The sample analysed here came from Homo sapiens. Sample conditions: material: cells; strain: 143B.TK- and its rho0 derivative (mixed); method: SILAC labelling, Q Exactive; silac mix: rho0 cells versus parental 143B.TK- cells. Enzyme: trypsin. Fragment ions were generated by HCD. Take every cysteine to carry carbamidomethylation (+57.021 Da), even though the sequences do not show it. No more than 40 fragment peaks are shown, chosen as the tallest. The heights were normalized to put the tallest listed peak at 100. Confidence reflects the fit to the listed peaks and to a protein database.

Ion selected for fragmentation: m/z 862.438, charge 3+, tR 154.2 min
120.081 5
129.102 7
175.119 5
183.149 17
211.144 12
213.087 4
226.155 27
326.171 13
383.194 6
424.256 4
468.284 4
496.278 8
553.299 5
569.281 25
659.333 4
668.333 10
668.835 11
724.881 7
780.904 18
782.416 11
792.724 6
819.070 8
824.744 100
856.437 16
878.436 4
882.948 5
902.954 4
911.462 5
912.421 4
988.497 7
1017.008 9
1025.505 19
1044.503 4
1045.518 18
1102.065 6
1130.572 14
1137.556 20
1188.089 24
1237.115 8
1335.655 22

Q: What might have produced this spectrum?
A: LPN[Deamidated]GLGGPNGFPKPTPEEGPPELNR, firm, 99%

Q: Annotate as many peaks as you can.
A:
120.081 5 F immonium
129.102 7 unassigned
175.119 5 y1
183.149 17 a2
211.144 12 b2
213.087 4 internal PN[Deamidated]
226.155 27 internal PK
326.171 13 b3
383.194 6 b4
424.256 4 internal PKPT
468.284 4 a5
496.278 8 b5
553.299 5 b6
569.281 25 y10++
659.333 4 unassigned
668.333 10 y12++
668.835 11 y12++ isotope
724.881 7 b15++
780.904 18 y14++
782.416 11 y7
792.724 6 unassigned
819.070 8 unassigned
824.744 100 y24+++
856.437 16 parent-H2O+++
878.436 4 b10
882.948 5 y16++
902.954 4 unassigned
911.462 5 y8
912.421 4 unassigned
988.497 7 y18++
1017.008 9 y19++
1025.505 19 b11
1044.503 4 unassigned
1045.518 18 y20++
1102.065 6 y21++
1130.572 14 y22++
1137.556 20 y10
1188.089 24 y23++
1237.115 8 unassigned
1335.655 22 y12